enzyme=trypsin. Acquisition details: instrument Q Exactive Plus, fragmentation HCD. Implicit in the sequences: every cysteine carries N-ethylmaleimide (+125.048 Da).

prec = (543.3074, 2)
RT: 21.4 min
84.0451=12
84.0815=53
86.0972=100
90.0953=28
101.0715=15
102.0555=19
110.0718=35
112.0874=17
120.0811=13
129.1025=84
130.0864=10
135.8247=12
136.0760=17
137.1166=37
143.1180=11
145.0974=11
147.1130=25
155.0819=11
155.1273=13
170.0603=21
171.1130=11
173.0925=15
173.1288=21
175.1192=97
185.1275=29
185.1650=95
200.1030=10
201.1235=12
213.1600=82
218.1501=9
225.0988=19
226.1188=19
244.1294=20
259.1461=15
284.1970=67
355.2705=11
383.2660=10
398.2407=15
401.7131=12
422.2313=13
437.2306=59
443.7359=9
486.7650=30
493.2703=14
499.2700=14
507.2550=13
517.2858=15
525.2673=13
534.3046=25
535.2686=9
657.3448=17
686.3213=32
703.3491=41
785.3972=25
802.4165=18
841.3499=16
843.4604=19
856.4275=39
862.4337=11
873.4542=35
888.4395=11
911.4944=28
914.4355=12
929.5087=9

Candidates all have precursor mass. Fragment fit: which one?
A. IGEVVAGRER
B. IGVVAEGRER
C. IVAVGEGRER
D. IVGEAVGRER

Answer C: IVAVGEGRER.

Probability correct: 99%
Ion assignments:
84.0451,imm. E-H2O
86.0972,imm. L/I
102.0555,imm. E
112.0874,imm. R-NH3
143.1180,VA-CO internal
171.1130,VA internal
175.1192,y1+
185.1650,a2+
213.1600,b2+
284.1970,b3+
355.2705,a4+
383.2660,b4+
401.7131,y7++
437.2306,y8++
486.7650,y9++
499.2700,y4-H2O+
517.2858,y4+
534.3046,prec-H2O++
686.3213,y6-NH3+
703.3491,y6+
785.3972,y7-NH3+
802.4165,y7+
856.4275,y8-NH3+
873.4542,y8+
911.4944,b9+